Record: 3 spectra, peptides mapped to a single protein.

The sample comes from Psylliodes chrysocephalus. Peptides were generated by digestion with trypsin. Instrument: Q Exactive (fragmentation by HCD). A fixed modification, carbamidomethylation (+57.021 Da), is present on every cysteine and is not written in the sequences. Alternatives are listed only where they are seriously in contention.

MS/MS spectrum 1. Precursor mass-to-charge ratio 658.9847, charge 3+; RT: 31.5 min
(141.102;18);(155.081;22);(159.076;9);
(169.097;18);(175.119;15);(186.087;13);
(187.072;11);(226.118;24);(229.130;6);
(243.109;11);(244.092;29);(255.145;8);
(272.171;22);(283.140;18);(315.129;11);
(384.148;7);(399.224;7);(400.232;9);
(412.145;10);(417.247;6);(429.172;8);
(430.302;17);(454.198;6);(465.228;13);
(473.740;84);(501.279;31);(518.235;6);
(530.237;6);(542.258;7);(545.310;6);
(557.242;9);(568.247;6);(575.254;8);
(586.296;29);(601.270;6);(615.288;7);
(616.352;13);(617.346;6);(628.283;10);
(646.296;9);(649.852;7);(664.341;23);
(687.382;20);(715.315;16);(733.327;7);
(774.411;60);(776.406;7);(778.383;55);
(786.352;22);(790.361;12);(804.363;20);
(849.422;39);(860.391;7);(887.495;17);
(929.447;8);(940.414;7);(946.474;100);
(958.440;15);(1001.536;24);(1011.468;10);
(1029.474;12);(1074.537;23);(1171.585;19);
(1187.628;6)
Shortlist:
1. AGGAGGGFASAPGAPANYTQPR, 99%
Assignments:
(141.102;18) (int(AP-CO));(155.081;22) (int(PG));(159.076;9) (int(AS));
(169.097;18) (int(AP));(175.119;15) (y1);(186.087;13) (b3);
(187.072;11) (n/a);(226.118;24) (int(QP));(229.130;6) (n/a);
(243.109;11) (int(GGAG));(244.092;29) (n/a);(255.145;8) (y2-NH3);
(272.171;22) (y2);(283.140;18) (int(PAN));(315.129;11) (n/a);
(384.148;7) (n/a);(399.224;7) (n/a);(400.232;9) (y3);
(412.145;10) (n/a);(417.247;6) (n/a);(429.172;8) (n/a);
(430.302;17) (n/a);(454.198;6) (n/a);(465.228;13) (y8-NH3^2);
(473.740;84) (y8^2);(501.279;31) (y4);(518.235;6) (n/a);
(530.237;6) (n/a);(542.258;7) (n/a);(545.310;6) (n/a);
(557.242;9) (b8-H2O);(568.247;6) (n/a);(575.254;8) (b8);
(586.296;29) (y11^2);(601.270;6) (n/a);(615.288;7) (n/a);
(616.352;13) (n/a);(617.346;6) (n/a);(628.283;10) (b9-H2O);
(646.296;9) (b9);(649.852;7) (n/a);(664.341;23) (y5);
(687.382;20) (n/a);(715.315;16) (b10-H2O);(733.327;7) (b10);
(774.411;60) (n/a);(776.406;7) (n/a);(778.383;55) (y6);
(786.352;22) (b11-H2O);(790.361;12) (n/a);(804.363;20) (b11);
(849.422;39) (y7);(860.391;7) (n/a);(887.495;17) (n/a);
(929.447;8) (y8-NH3);(940.414;7) (n/a);(946.474;100) (y8);
(958.440;15) (b13);(1001.536;24) (n/a);(1011.468;10) (b14-H2O);
(1029.474;12) (b14);(1074.537;23) (y10);(1171.585;19) (y11);
(1187.628;6) (n/a)
Probable co-eluting peptide: DAGANLSAAQLER, 2+, precursor 658.33. Ions: b2 at 187.07, b3 at 244.09, b4 at 315.13, y3 at 417.25, b5 at 429.17, b6 at 542.26, y6 at 687.38, y7 at 774.41, y8 at 887.50, y9 at 1001.54

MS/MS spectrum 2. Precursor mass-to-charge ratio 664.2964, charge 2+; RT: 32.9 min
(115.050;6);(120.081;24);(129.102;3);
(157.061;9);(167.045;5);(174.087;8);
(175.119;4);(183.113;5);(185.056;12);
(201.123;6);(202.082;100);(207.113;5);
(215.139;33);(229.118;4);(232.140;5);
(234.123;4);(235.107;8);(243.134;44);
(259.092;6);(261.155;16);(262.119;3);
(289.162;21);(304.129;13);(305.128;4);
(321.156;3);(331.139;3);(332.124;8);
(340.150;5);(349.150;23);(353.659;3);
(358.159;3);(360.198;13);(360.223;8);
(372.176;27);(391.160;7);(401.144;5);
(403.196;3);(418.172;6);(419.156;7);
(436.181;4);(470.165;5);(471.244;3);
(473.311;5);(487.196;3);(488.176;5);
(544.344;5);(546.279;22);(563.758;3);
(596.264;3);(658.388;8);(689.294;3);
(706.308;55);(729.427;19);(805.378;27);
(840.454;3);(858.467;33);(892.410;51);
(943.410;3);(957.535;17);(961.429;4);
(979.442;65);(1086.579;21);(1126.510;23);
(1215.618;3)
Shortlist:
1. SNFSSVCWAGGR, 99%
Assignments:
(115.050;6) (int(GG));(120.081;24) (Imm-F);(129.102;3) (n/a);
(157.061;9) (n/a);(167.045;5) (n/a);(174.087;8) (a2);
(175.119;4) (y1);(183.113;5) (n/a);(185.056;12) (b2-NH3);
(201.123;6) (n/a);(202.082;100) (b2);(207.113;5) (int(FS-CO));
(215.139;33) (n/a);(229.118;4) (n/a);(232.140;5) (y2);
(234.123;4) (int(NF-CO));(235.107;8) (int(FS));(243.134;44) (n/a);
(259.092;6) (n/a);(261.155;16) (n/a);(262.119;3) (int(NF));
(289.162;21) (y3);(304.129;13) (n/a);(305.128;4) (n/a);
(321.156;3) (a3);(331.139;3) (b3-H2O);(332.124;8) (b3-NH3);
(340.150;5) (n/a);(349.150;23) (b3);(353.659;3) (y6^2);
(358.159;3) (n/a);(360.198;13) (y4);(360.223;8) (n/a);
(372.176;27) (n/a);(391.160;7) (n/a);(401.144;5) (n/a);
(403.196;3) (y7^2);(418.172;6) (b4-H2O);(419.156;7) (b4-NH3);
(436.181;4) (b4);(470.165;5) (n/a);(471.244;3) (n/a);
(473.311;5) (n/a);(487.196;3) (n/a);(488.176;5) (n/a);
(544.344;5) (n/a);(546.279;22) (y5);(563.758;3) (y10^2);
(596.264;3) (n/a);(658.388;8) (n/a);(689.294;3) (n/a);
(706.308;55) (y6);(729.427;19) (n/a);(805.378;27) (y7);
(840.454;3) (n/a);(858.467;33) (n/a);(892.410;51) (y8);
(943.410;3) (n/a);(957.535;17) (n/a);(961.429;4) (y9-H2O);
(979.442;65) (y9);(1086.579;21) (n/a);(1126.510;23) (y10);
(1215.618;3) (n/a)
Probable co-eluting peptide: LEEVEANAIVGGK, 2+, precursor 664.86. Ions: b2 at 243.13, y3 at 261.16, y4 at 360.22, b3 at 372.18, b4 at 471.24, y5 at 473.31, y6 at 544.34, y7 at 658.39, y8 at 729.43, y9 at 858.47, y10 at 957.54, y11 at 1086.58, y12 at 1215.62

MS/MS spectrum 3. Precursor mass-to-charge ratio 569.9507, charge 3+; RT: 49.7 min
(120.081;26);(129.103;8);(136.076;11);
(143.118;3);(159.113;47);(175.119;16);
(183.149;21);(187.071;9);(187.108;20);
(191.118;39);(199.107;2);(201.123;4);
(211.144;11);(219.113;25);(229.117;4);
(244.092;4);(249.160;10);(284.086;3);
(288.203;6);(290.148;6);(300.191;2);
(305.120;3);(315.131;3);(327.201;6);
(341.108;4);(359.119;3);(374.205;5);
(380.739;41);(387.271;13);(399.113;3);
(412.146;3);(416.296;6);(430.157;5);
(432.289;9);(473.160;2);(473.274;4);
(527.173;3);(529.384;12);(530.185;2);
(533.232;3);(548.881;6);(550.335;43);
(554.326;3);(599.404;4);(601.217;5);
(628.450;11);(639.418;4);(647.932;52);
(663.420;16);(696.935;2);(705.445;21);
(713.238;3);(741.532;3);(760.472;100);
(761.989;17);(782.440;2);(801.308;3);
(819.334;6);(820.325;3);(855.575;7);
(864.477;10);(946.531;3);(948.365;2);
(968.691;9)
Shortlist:
1. AFAGGEDNGEPLYVIR, 99%
Assignments:
(120.081;26) (Imm-F);(129.103;8) (n/a);(136.076;11) (Imm-Y);
(143.118;3) (n/a);(159.113;47) (n/a);(175.119;16) (y1);
(183.149;21) (int(PL-CO));(187.071;9) (int(GE));(187.108;20) (n/a);
(191.118;39) (a2);(199.107;2) (n/a);(201.123;4) (n/a);
(211.144;11) (int(PL));(219.113;25) (b2);(229.117;4) (n/a);
(244.092;4) (int(GGE));(249.160;10) (n/a);(284.086;3) (n/a);
(288.203;6) (y2);(290.148;6) (b3);(300.191;2) (n/a);
(305.120;3) (n/a);(315.131;3) (int(AGGE));(327.201;6) (n/a);
(341.108;4) (int(EDN-H2O));(359.119;3) (int(EDN));(374.205;5) (int(PLY));
(380.739;41) (y6^2);(387.271;13) (y3);(399.113;3) (n/a);
(412.146;3) (n/a);(416.296;6) (n/a);(430.157;5) (n/a);
(432.289;9) (n/a);(473.160;2) (n/a);(473.274;4) (int(PLYV));
(527.173;3) (n/a);(529.384;12) (n/a);(530.185;2) (n/a);
(533.232;3) (b6);(548.881;6) (n/a);(550.335;43) (y4);
(554.326;3) (n/a);(599.404;4) (n/a);(601.217;5) (n/a);
(628.450;11) (n/a);(639.418;4) (n/a);(647.932;52) (n/a);
(663.420;16) (y5);(696.935;2) (n/a);(705.445;21) (n/a);
(713.238;3) (n/a);(741.532;3) (n/a);(760.472;100) (y6);
(761.989;17) (n/a);(782.440;2) (n/a);(801.308;3) (b9-H2O);
(819.334;6) (b9);(820.325;3) (n/a);(855.575;7) (n/a);
(864.477;10) (n/a);(946.531;3) (y8);(948.365;2) (b10);
(968.691;9) (n/a)

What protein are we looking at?
Farnesoic acid O-methyl transferase domain-containing protein (PSYICH_LOCUS7491, A0A9P0CVC4).

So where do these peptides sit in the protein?
AGGAGGGFASAPGAPANYTQPR (142-163), SNFSSVCWAGGR (164-175), AFAGGEDNGEPLYVIR (183-198).

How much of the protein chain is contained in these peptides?
The covered part amounts to 50 of 307 residues (16%).